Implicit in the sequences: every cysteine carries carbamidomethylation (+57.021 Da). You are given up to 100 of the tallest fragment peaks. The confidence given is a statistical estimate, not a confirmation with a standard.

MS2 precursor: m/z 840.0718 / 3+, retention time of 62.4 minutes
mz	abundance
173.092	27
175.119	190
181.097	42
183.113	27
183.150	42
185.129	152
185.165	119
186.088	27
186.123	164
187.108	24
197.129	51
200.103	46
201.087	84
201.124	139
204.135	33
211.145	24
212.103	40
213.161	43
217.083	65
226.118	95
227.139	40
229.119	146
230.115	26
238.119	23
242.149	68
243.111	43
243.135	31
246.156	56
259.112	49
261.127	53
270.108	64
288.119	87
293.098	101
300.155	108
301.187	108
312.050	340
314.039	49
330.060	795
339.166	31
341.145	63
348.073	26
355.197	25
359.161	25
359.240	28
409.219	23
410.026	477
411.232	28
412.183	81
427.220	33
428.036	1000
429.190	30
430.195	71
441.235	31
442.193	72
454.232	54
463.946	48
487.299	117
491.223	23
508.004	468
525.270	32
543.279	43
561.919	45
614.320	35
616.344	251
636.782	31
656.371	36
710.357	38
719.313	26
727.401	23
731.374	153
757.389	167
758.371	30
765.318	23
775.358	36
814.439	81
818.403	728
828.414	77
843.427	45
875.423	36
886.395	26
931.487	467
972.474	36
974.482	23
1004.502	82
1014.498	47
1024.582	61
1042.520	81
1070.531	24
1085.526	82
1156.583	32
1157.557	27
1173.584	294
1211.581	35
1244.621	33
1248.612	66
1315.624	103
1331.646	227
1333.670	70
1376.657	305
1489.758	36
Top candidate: IAAGMDGNAEVIGAYAWAHELSSGK
Reliability: 0.90
Modified residues: none; Formula: C110H168N30O36S; Calculated mass: 2517.1958 Da; Backbone bonds with an ion: 9 of 24; Precursor neutral mass: 2517.194 Da; Residues whose order the peaks leave open: I1-A2, A3-V11, G13-A14, H19-S23, G24-K25
Annotation: y13 at 1376.66 | y7 at 757.39 | y2-18 at 186.12 | b2 at 185.13 | y10 at 1085.53 | y8 at 828.41 | y11 at 1248.61 | y9 at 1014.50 | y10(2+) at 543.28 | y14 at 1489.76 | y2 at 204.14 | y2-17 at 187.11
Further peaks fit a co-eluting peptide: AASEAIAEVEVISANQLSDEQLAR (3+), giving y1 at 175.12 | b3 at 230.12 | y2 at 246.16 | y3 at 359.24 | b5 at 430.20 | y4 at 487.30 | b7 at 614.32 | y5 at 616.34 | y6 at 731.37 | y7 at 818.40 | y8 at 931.49 | y10 at 1173.58 | y11 at 1244.62

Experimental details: Runs appear to be phosphoproteomic analyses (HAMMOC phosphopeptide enrichment) of Klebsiella pneumoniae and a magA-related sample. Protein digestion was performed with trypsin.